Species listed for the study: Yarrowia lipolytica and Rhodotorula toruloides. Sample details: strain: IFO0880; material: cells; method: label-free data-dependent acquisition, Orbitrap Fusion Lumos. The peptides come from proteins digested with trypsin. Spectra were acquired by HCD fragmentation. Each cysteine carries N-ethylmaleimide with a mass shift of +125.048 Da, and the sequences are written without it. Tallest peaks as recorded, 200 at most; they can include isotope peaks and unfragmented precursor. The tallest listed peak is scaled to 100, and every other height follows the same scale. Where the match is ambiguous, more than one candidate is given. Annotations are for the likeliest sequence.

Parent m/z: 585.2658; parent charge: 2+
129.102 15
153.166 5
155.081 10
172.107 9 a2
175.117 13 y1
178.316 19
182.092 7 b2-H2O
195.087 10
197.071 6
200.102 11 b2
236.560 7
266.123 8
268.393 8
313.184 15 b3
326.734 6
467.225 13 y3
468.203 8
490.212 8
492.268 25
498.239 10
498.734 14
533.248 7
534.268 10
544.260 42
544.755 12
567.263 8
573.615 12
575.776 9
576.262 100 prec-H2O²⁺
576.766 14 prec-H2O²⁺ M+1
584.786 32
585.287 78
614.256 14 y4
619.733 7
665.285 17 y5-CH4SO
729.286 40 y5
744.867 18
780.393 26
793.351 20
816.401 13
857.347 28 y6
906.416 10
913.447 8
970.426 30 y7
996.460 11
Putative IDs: {"QALQDM[Oxidation]YER": "secure, 99%"}
Elemental formula: C48H76N14O18S
Calculated monoisotopic mass: 1168.5183 Da
Precursor error: -1.0 ppm
Neutral mass: 1168.517 Da
Order not shown by the fragments: Q1-A2, Y7-E8